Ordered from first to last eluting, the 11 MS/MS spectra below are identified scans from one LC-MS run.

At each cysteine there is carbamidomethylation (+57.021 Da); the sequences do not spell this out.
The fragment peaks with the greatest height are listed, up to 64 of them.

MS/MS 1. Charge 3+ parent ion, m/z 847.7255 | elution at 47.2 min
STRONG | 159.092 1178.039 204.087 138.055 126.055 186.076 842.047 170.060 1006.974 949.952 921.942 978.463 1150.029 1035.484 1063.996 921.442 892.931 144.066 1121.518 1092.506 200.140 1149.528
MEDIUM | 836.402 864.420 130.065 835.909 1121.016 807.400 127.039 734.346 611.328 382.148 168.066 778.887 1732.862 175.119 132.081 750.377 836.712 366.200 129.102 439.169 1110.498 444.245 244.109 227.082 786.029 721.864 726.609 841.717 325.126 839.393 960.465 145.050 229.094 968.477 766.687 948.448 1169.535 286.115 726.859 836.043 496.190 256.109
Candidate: GGAGGDGGTRGWWYAHFDGQYVAR
ID confidence: 90%
Also possible: none
Molecular formula: C114H153N35O33
Cleavages seen: 7 of 23
Residues the ladder does not order: G1-G4, T9-A15, H16-A23
Fragment annotation: {"y1": 175.119, "y9": 1092.506, "y16 2+": 1006.974, "y17 2+": 1035.484, "y18 2+": 1063.996, "y19 2+": 1121.518, "y20 2+": 1150.029, "y21-H2O 2+": 1169.535, "precursor-H2O 3+": 841.717, "precursor-NH3 3+": 842.047, "immonium W": 159.092}

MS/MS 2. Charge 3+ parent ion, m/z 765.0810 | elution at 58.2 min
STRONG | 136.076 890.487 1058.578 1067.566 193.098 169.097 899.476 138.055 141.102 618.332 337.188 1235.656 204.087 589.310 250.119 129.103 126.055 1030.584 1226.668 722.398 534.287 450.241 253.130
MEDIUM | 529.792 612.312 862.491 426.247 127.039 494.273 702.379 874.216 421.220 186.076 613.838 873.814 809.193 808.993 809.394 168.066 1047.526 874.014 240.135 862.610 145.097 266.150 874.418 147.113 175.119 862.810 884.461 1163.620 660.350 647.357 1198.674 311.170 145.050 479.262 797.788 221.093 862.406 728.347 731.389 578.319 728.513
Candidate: RPPAAASAPAPAPAPAPAAAPAPAPH
ID confidence: 90%
Also possible: none
Molecular formula: C104H161N31O28
Cleavages seen: 12 of 25
Residues the ladder does not order: R1-A8, P9-A10, P15-A16, P17-A18, P21-A22, P23-A24, P25-H26
Fragment annotation: {"y2": 253.130, "y4": 421.220, "y6": 589.310, "y7": 660.350, "y8": 731.389, "y10": 899.476, "y10 2+": 450.241, "y12": 1067.566, "y12 2+": 534.287, "y14": 1235.656, "y14 2+": 618.332, "y16 2+": 702.379, "b8": 722.398, "b10": 890.487, "b11 2+": 494.273, "b12": 1058.578, "b12 2+": 529.792, "b13 2+": 578.319, "b14": 1226.668, "b14 2+": 613.838, "a10": 862.491, "a12": 1030.584, "a14": 1198.674, "PA-CO internal": 141.102, "PA internal": 169.097, "PAA internal": 240.135, "PPA internal": 266.150, "PAAA internal": 311.170, "PPAA internal": 337.188, "PAPAAA internal": 479.262}

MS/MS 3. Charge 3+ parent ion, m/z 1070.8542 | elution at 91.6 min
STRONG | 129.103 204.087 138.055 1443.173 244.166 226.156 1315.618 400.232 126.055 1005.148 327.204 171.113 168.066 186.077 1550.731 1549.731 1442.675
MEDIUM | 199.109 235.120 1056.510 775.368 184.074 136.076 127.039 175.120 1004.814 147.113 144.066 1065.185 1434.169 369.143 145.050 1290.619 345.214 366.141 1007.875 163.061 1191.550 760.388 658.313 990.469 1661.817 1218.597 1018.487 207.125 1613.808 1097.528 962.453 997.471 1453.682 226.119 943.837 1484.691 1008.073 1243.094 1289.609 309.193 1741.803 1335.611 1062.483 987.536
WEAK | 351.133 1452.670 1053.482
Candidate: TPKPSSEYQSISQEVPHPQNTDQASETPK
ID confidence: 90%
Also possible: none
Molecular formula: C136H212N38O52
Cleavages seen: 11 of 28
Residues the ladder does not order: T1-P2, P4-Q9, S10-I11, S12-V15, P18-D22, Q23-E26
Fragment annotation: {"y1": 147.113, "y2": 244.166, "y3": 345.214, "y7": 760.388, "y12": 1315.618, "y12 2+": 658.313, "y13": 1452.670, "y14": 1549.731, "y14 2+": 775.368, "y26 2+": 1442.675, "y27 3+": 1004.814, "b2": 199.109, "b3": 327.204, "b9": 1018.487, "b11": 1218.597, "b15": 1661.817, "y1-H2O": 129.103, "y2-H2O": 226.156, "y26-NH3 2+": 1434.169, "b3-H2O": 309.193, "a2": 171.113, "immonium Y": 136.076, "y27 3+ isotope": 1005.148, "y26 2+ isotope": 1443.173, "y13 isotope": 1453.682, "y14 isotope": 1550.731}

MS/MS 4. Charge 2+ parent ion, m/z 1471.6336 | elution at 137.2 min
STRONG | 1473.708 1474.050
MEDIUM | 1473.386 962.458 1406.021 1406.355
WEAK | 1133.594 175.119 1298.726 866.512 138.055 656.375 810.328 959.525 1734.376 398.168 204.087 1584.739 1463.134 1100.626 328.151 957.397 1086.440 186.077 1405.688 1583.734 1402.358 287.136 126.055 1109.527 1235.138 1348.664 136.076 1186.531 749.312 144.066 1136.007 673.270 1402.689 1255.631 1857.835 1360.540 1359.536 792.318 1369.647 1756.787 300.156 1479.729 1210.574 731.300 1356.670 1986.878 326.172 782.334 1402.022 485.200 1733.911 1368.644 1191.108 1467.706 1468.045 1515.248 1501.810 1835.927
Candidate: (+42.01)-GDIEDTHFETGDSGASATFPMQCSALR
ID confidence: 90%
Also possible: none
Molecular formula: C122H184N34O47S2
Cleavages seen: 11 of 26
Residues the ladder does not order: G1-I3, E4-T6, T10-D12, S13-A15, S16-A17, P20-L26
Fragment annotation: {"y1": 175.119, "y8": 962.458, "y9": 1109.527, "y10": 1210.574, "y12": 1368.644, "y15": 1583.734, "b3": 328.151, "b6": 673.270, "b7": 810.328, "b8": 957.397, "b9": 1086.440, "b12": 1359.536, "b7-H2O": 792.318, "a3": 300.156, "a7": 782.334, "precursor-NH3 2+": 1463.134, "b12 isotope": 1360.540, "y12 isotope": 1369.647, "y15 isotope": 1584.739}

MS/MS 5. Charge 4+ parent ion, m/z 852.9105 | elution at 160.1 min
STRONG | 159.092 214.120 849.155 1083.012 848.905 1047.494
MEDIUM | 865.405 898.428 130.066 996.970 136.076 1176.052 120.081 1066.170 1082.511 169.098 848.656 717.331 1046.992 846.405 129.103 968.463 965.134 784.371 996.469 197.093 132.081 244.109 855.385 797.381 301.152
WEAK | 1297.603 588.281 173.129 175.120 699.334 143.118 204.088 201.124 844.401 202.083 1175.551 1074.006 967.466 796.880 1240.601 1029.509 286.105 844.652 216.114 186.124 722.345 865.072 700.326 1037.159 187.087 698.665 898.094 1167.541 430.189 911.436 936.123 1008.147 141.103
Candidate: VNSSESIVGWWATGNEVTNHSSVIHEYYSR
ID confidence: 99%
Also possible: none
Molecular formula: C150H218N42O50
Cleavages seen: 13 of 29
Residues the ladder does not order: V1-N2, S4-V8, G9-W10, G14-V17, T18-H20, S21-V23, I24-H25, Y27-S29
Fragment annotation: {"y1": 175.120, "y4": 588.281, "y7": 967.466, "y10": 1240.601, "y13 2+": 796.880, "y17 2+": 996.469, "y18 2+": 1046.992, "y19 2+": 1082.511, "y20 2+": 1175.551, "y22 3+": 865.072, "b2": 214.120, "b3": 301.152, "b25 3+": 898.094, "y19-NH3 2+": 1074.006, "b2-NH3": 197.093, "b7-H2O": 699.334, "a2": 186.124, "precursor-NH3 4+": 848.656, "GWW internal": 430.189, "immonium Y": 136.076, "immonium W": 159.092, "y13 2+ isotope": 797.381, "precursor-NH3 4+ isotope": 848.905, "precursor-NH3 4+ 2nd isotope": 849.155, "y17 2+ isotope": 996.970, "y18 2+ isotope": 1047.494, "y19 2+ isotope": 1083.012}

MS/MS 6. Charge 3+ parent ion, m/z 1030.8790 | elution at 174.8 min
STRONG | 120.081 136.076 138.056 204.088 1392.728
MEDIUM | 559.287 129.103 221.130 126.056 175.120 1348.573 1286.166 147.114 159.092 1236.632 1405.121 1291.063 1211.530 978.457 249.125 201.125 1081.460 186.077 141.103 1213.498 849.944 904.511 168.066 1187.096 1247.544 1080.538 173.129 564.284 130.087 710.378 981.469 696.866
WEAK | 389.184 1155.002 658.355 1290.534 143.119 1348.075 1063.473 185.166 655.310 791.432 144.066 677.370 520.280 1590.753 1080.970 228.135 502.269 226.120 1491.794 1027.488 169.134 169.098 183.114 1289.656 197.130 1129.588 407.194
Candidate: TFTGIVVDSGDGVTHIVPVAEGYVIGSCIK
ID confidence: 90%
Also possible: none
Molecular formula: C138H220N34O44S
Cleavages seen: 11 of 29
Residues the ladder does not order: T1-F2, T3-G4, S9-I16, P18-V24, G26-I29
Fragment annotation: {"y1": 147.114, "y5": 564.284, "y6": 677.370, "y13": 1392.728, "y13 2+": 696.866, "y14": 1491.794, "y22 2+": 1129.588, "y23 2+": 1187.096, "y24 2+": 1236.632, "y25 2+": 1286.166, "b2": 249.125, "b4": 407.194, "b5": 520.280, "b17 2+": 849.944, "y1-H2O": 129.103, "y1-NH3": 130.087, "b4-H2O": 389.184, "b5-H2O": 502.269, "a2": 221.130, "immonium F": 120.081, "immonium Y": 136.076}

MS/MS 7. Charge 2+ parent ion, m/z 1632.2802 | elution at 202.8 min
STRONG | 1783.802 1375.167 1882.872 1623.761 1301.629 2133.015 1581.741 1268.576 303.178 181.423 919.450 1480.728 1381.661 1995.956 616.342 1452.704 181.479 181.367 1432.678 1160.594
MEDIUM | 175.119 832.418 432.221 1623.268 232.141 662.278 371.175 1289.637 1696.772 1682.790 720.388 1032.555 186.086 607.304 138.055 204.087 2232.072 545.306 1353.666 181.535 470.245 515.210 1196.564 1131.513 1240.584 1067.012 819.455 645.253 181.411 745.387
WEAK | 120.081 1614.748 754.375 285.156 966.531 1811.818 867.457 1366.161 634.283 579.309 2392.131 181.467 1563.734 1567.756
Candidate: ANVDDFPLCVHLVSDEYEQLSSEALEAGR
ID confidence: 99%
Also possible: none
Molecular formula: C140H215N37O51S
Cleavages seen: 25 of 28
Residues the ladder does not order: A1-N2, P7-L8, Q19-L20
Fragment annotation: {"y1": 175.119, "y2": 232.141, "y3": 303.178, "y4": 432.221, "y5": 545.306, "y6": 616.342, "y7": 745.387, "y8": 832.418, "y9": 919.450, "y11": 1160.594, "y12": 1289.637, "y13": 1452.704, "y14": 1581.741, "y15": 1696.772, "y16": 1783.802, "y17": 1882.872, "y18": 1995.956, "y19": 2133.015, "y19 2+": 1067.012, "y20": 2232.072, "y21": 2392.131, "y21 2+": 1196.564, "y23 2+": 1301.629, "y24 2+": 1375.167, "y25 2+": 1432.678, "b2": 186.086, "b3": 285.156, "b5": 515.210, "b6": 662.278, "b10": 1131.513, "b11": 1268.576, "b12": 1381.661, "b13": 1480.728, "b14": 1567.756, "b15": 1682.790, "b16": 1811.818, "y14-H2O": 1563.734, "y24-H2O 2+": 1366.161, "b6-NH3": 645.253, "a6": 634.283, "a11": 1240.584, "a12": 1353.666, "precursor-H2O 2+": 1623.268, "precursor-NH3 2+": 1623.761, "PLC internal": 371.175, "PLCV internal": 470.245, "PLCVH internal": 607.304, "PLCVHL internal": 720.388, "immonium F": 120.081}

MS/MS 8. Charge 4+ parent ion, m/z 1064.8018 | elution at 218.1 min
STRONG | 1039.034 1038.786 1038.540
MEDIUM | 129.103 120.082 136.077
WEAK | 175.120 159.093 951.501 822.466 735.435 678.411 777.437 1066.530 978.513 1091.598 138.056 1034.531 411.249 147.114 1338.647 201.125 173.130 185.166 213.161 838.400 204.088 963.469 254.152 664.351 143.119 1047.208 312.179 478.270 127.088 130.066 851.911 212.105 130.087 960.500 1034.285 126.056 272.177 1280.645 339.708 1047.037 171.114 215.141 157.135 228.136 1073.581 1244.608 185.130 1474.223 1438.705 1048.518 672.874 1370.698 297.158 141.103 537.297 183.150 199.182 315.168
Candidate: KYSVWIGGSILASLSTFQQMWISRQEYDESGPSIVHR
ID confidence: 90%
Also possible: none
Molecular formula: C192H291N51O57S
Cleavages seen: 8 of 36
Residues the ladder does not order: K1-V4, G7-S9, L11-I34
Fragment annotation: {"y1": 175.120, "y2": 312.179, "y3": 411.249, "b4": 478.270, "b5": 664.351, "b6": 777.437, "b9": 978.513, "b10": 1091.598, "y22-H2O 2+": 1338.647, "y24-H2O 2+": 1438.705, "b9-H2O": 960.500, "b10-H2O": 1073.581, "b10-H2O 2+": 537.297, "b13-H2O 2+": 672.874, "immonium F": 120.082, "immonium Y": 136.077, "immonium W": 159.093}

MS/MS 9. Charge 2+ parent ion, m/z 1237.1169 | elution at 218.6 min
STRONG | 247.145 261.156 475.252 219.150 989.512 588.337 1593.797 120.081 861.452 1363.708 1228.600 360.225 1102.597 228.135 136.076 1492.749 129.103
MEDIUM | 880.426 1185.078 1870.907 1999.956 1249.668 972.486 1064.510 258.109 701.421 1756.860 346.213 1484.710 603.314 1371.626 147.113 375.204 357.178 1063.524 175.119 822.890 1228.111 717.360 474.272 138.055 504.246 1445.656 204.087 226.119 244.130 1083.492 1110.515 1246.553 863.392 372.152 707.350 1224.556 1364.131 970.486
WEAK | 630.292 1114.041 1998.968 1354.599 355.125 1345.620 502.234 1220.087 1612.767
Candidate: VFVQENYTENFIQCILDVNK
ID confidence: 99%
Also possible: none
Molecular formula: C111H169N27O35S
Cleavages seen: 18 of 19
Residues the ladder does not order: V1-F2
Fragment annotation: {"y1": 147.113, "y2": 261.156, "y3": 360.225, "y4": 475.252, "y5": 588.337, "y6": 701.421, "y7": 861.452, "y8": 989.512, "y9": 1102.597, "y10": 1249.668, "y11": 1363.708, "y12": 1492.749, "y13": 1593.797, "y14": 1756.860, "y15": 1870.907, "y16": 1999.956, "y17 2+": 1064.510, "y18 2+": 1114.041, "b2": 247.145, "b3": 346.213, "b4": 474.272, "b5": 603.314, "b6": 717.360, "b7": 880.426, "b9": 1110.515, "b10": 1224.556, "b11": 1371.626, "b12": 1484.710, "b13": 1612.767, "b16": 1998.968, "y1-H2O": 129.103, "y2-NH3": 244.130, "y8-NH3": 972.486, "b7-NH3": 863.392, "b11-NH3": 1354.599, "a2": 219.150, "precursor-H2O 2+": 1228.111, "precursor-NH3 2+": 1228.600, "VQ internal": 228.135, "QE internal": 258.109, "VQE internal": 357.178, "QEN internal": 372.152, "FVQ internal": 375.204, "CILD internal": 502.234, "FVQE internal": 504.246, "immonium F": 120.081, "immonium Y": 136.076}

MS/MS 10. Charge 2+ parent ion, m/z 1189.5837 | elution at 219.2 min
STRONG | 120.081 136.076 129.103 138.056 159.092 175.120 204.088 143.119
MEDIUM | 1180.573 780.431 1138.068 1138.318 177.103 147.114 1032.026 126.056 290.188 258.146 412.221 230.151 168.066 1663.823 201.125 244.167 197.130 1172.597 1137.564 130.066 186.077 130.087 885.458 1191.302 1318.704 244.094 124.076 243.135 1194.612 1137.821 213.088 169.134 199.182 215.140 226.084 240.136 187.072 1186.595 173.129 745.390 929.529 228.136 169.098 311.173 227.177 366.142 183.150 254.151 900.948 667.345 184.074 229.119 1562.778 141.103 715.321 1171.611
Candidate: EGMFLHTEDFLEAIAEQLER
ID confidence: 90%
Also possible: none
Molecular formula: C105H160N26O35S
Cleavages seen: 7 of 19
Residues the ladder does not order: E1-G2, M3-L5, E8-D9, F10-I14, A15-E19
Fragment annotation: {"y1": 175.120, "y6": 745.390, "y11": 1318.704, "y13": 1562.778, "y14": 1663.823, "y15 2+": 900.948, "b2": 187.072, "b6": 715.321, "precursor-H2O 2+": 1180.573, "immonium F": 120.081}

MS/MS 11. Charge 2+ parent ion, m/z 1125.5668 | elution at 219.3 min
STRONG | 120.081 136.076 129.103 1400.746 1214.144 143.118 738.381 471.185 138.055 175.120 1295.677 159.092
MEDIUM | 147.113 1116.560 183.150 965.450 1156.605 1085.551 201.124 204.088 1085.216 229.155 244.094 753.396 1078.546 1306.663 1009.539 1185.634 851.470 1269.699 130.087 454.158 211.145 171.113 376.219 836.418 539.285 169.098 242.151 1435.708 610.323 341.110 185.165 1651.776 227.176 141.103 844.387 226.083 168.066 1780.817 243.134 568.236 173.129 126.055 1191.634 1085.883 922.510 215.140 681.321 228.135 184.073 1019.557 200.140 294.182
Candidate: LSVGLEDTEDLIEDLDQAFK
ID confidence: 99%
Also possible: none
Molecular formula: C98H156N22O38
Cleavages seen: 10 of 19
Residues the ladder does not order: L1-S2, V3-L5, D7-T8, I12-E13, D14-A18
Fragment annotation: {"y1": 147.113, "y2": 294.182, "y7": 836.418, "y9": 1078.546, "y10": 1191.634, "y11": 1306.663, "y12": 1435.708, "y14": 1651.776, "y15": 1780.817, "b2": 201.124, "y1-H2O": 129.103, "y1-NH3": 130.087, "a2": 173.129, "precursor-H2O 2+": 1116.560, "immonium F": 120.081}

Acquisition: Material from Bombyx mori was analysed. Sample conditions: extract: HILIC glycopeptide enrichment, trypsin in-solution digest. Proteins were proteolysed with trypsin. MS instrument: Q Exactive HF | fragmentation: HCD.